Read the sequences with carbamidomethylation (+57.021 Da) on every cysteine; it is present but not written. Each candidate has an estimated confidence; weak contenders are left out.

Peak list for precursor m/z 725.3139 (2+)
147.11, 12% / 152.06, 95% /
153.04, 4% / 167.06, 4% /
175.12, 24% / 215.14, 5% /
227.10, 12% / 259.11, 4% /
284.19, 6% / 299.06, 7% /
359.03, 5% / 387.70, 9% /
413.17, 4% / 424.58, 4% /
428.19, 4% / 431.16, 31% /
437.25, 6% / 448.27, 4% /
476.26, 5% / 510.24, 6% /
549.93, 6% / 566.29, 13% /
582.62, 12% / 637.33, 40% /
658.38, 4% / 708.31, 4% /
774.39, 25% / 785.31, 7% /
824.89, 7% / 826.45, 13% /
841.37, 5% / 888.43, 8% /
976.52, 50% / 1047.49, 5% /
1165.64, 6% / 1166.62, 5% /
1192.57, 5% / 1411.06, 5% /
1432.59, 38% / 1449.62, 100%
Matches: {"(pyro)-QFGDMNHAEVYR": "firm"}
Modifications: cyclisation to pyroglutamate on the N-terminus
Molecular formula: C63H88N18O20S
Bonds covered: 8 of 11
Source protein: Intron-binding protein aquarius (emb-4, Q9U1Q7)
Location: 372-383
Taxon: Caenorhabditis elegans
Neutral mass: 1448.613 Da
Fragment assignments:
175.12,y1+
259.11,b2+
387.70,y6++
431.16,b4+
437.25,y3+
510.24,y8++
566.29,y4+
637.33,y5+
774.39,y6+
888.43,y7+
1449.62,p+

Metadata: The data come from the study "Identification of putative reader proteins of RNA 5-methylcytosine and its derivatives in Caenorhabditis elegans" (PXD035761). This sample is of Caenorhabditis elegans origin. Sample details: material: whole worm lysate, RNA bait pulldown; time: gravid adult; medium: NGM plates with E. coli HB101. The digest was prepared with trypsin. The instrument used was Q Exactive. Multiply charged fragments may be listed at their singly charged m/z, since the data were charge-deconvoluted.